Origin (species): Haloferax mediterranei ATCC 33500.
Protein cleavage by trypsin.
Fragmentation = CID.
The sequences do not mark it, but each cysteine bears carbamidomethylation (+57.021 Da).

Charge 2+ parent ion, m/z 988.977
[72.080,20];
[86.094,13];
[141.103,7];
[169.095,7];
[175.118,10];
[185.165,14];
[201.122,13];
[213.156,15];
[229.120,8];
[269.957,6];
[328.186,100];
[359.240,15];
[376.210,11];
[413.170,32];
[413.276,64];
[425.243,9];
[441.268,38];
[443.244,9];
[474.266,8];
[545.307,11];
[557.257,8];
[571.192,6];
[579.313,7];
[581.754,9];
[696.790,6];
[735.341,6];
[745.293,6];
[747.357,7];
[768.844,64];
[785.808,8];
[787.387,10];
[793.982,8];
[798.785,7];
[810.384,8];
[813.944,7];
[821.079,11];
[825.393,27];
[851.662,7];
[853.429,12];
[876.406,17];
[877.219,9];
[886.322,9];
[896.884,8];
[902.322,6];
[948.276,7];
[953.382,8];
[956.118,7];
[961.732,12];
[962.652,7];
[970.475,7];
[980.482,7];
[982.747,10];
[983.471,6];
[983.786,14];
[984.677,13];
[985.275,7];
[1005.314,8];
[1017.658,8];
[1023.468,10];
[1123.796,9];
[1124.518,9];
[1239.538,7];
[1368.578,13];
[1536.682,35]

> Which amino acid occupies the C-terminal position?
Arginine [R].

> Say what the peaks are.
175.12 → y1
359.24 → y3
474.27 → y4
545.31 → y5
747.36 → y7
876.41 → y8
1023.47 → y9
1124.52 → y10
1239.54 → y11
1368.58 → y12
1536.68 → y14
768.84 → y14(2+)
825.39 → y15(2+)
213.16 → b2
328.19 → b3
441.27 → b4
853.43 → b8
185.17 → a2
413.28 → a4
141.10 → internal PA-CO
169.10 → internal PA
72.08 → immonium V
86.09 → immonium L/I

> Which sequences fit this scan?
VLDLPAEDTFESDADALR
P(correct): 0.99
Not ruled out: none found